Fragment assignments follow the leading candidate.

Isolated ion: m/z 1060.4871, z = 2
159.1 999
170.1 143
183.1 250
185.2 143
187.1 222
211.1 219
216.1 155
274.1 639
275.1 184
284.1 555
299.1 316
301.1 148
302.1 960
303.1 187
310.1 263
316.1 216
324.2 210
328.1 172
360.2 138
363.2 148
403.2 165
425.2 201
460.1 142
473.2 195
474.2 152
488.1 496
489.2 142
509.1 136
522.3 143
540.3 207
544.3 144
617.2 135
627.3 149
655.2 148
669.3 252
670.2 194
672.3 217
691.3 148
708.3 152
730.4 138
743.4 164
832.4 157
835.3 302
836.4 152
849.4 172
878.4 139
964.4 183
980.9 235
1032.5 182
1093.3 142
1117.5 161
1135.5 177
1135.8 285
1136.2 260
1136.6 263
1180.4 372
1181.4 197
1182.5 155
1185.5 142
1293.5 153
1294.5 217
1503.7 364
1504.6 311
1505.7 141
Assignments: 159.1 = Imm-W | 274.1 = a2 | 284.1 = b2-H2O | 302.1 = b2 | 310.1 = y2 | 460.1 = a3 | 473.2 = y3 | 488.1 = b3 | 489.2 = b3 isotope | 544.3 = y4 | 617.2 = b4 | 655.2 = y5-NH3 | 672.3 = y5 | 835.3 = y6 | 836.4 = y6 isotope | 964.4 = y7 | 1093.3 = y8 | 1180.4 = y9 | 1181.4 = y9 isotope | 1293.5 = y10 | 1503.7 = y12 | 1504.6 = y12 isotope
Possible sequences:
1. DWWEPLLSEEYQAYYK	very strong
Calculated mass: 2118.9575 Da
Precursor error: +1.0 ppm
Cleavages seen: 12 of 15
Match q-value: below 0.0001
Taxon: Trichodesmium erythraeum
Neutral mass: 2118.960 Da

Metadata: The sample comes from Trichodesmium erythraeum IMS101. The sample: strain: IMS101. Digestion: trypsin. The spectra were recorded on Orbitrap Fusion. Expect fragment mass errors of up to 0.5 m/z.